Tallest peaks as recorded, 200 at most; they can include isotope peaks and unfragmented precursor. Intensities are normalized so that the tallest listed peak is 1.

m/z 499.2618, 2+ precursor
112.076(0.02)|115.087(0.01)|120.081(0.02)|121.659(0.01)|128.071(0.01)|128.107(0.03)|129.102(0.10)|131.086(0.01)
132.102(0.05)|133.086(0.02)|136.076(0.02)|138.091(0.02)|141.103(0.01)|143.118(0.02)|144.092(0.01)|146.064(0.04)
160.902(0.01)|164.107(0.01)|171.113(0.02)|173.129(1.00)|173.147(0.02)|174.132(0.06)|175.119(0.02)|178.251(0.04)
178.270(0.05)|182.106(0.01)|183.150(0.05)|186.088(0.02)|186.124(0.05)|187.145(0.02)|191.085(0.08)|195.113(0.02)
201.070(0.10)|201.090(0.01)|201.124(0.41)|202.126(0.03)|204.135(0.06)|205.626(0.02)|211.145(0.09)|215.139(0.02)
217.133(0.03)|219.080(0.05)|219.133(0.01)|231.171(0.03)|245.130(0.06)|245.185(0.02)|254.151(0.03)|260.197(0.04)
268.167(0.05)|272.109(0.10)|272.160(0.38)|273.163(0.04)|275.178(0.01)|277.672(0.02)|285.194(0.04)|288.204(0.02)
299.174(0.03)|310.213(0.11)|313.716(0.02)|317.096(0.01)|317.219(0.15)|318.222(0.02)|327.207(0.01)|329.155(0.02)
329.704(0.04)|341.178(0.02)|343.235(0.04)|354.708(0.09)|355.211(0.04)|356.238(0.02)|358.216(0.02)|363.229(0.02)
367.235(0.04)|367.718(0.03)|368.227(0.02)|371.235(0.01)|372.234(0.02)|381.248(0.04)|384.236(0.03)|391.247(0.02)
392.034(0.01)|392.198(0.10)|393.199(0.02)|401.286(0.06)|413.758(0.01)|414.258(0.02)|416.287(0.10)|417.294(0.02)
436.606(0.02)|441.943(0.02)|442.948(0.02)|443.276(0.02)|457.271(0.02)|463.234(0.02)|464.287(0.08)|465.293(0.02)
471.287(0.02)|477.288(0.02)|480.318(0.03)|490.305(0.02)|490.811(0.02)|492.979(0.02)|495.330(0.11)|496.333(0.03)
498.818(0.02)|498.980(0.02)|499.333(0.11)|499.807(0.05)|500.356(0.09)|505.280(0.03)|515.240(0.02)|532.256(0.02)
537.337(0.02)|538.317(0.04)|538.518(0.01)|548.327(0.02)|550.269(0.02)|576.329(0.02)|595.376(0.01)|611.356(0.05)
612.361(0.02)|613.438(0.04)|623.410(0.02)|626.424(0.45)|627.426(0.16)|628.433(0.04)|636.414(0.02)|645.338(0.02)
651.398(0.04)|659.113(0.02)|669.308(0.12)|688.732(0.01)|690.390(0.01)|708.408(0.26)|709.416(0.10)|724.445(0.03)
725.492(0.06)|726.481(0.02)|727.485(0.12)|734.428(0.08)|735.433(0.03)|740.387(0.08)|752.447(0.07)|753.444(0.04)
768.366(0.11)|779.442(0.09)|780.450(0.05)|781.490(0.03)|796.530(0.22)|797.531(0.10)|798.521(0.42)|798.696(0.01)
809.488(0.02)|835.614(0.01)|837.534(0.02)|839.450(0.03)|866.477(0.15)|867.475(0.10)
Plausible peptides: {"MSAPFFLGK": "very high, 99%"}
Elemental formula: C48H72N10O11S | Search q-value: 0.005 | Organism: Homo sapiens
Peaks accounted for: 708.408 y6, 317.219 y3, 866.477 y8, 201.070 b2-18, 272.109 b3-18, 129.102 y1-18, 709.416 y6 13C, 867.475 y8 13C, 354.708 y6^2, 779.442 y7, 191.085 a2, 464.287 y4, 204.135 y2, 219.080 b2, 186.124 y2-18, 611.356 y5, 780.450 y7 13C, 355.211 y6^2 13C, 612.361 y5 13C, 318.222 y3 13C, 120.081 Imm-F, 465.293 y4 13C
Likely co-fragmented peptide: TVAVPLVGKL, charge 2, m/z 498.83; its peaks: 132.102 y1, 201.124 b2, 260.197 y2, 272.160 b3, 416.287 y4, 626.424 y6, 725.492 y7, 796.530 y8

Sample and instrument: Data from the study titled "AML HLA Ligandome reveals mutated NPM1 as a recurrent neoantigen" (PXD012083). The sample material stems from Homo sapiens. Sample conditions: clinical group: acute myeloid leukemia; extract: HLA-bound peptides (immunoprecipitation). The peptides were not produced by a protease digestion step. Fragmentation: HCD.